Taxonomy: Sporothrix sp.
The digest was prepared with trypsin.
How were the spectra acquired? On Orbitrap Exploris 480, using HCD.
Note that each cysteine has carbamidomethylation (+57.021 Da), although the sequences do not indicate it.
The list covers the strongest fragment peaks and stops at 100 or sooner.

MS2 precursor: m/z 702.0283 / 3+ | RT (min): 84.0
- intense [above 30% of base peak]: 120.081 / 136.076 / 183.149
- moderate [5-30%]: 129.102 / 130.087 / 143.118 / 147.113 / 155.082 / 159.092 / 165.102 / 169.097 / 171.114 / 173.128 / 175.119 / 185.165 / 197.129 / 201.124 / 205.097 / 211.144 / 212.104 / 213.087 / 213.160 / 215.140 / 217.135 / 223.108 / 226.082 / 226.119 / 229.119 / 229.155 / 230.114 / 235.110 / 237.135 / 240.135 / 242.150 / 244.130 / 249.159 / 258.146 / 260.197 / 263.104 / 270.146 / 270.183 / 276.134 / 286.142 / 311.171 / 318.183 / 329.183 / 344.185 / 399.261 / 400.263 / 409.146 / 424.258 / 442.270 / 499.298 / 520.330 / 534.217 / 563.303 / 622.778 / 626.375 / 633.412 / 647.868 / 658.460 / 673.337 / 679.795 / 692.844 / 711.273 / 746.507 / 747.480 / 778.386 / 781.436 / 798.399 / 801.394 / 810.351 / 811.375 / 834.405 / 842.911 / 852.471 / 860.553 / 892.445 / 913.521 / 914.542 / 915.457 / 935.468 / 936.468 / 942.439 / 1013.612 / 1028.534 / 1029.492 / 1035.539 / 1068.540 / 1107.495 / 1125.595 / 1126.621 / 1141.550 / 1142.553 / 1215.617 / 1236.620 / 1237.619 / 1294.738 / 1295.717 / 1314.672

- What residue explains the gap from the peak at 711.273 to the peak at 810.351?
  The two peaks differ by 99.078; this matches valine (V), residue mass 99.068.

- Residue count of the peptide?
  Residues: 18.

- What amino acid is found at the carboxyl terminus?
  That is arginine (R).

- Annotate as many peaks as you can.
  175.119: y1+ +R
520.330: y4+ +FVV
633.412: y5+ +I
746.507: y6+ +L
499.298: y8++ +HN
1126.621: y9+ +E
1294.738: y11+ +PA
647.868: y11++
226.082: b2+ +(pyro)-QN
711.273: b6+
810.351: b7+ +V
1107.495: b10+ +PAE
622.778: b11++ +H
679.795: b12++ +N
409.146: b4-H2O+
120.081: F immonium

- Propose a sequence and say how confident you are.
  (pyro)-QNNSFHVPAEHNLIFVVR (confident)

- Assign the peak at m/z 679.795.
  m/z 679.795 corresponds to b12++, i.e. the first 12 residues (QNNSFHVPAEHN), charge 2+.

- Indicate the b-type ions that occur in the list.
  b2, b6, b7, b10, b11 and b12.

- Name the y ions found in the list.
  y1, y4, y5, y6, y8, y9 and y11.

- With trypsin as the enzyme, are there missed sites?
  The peptide contains none.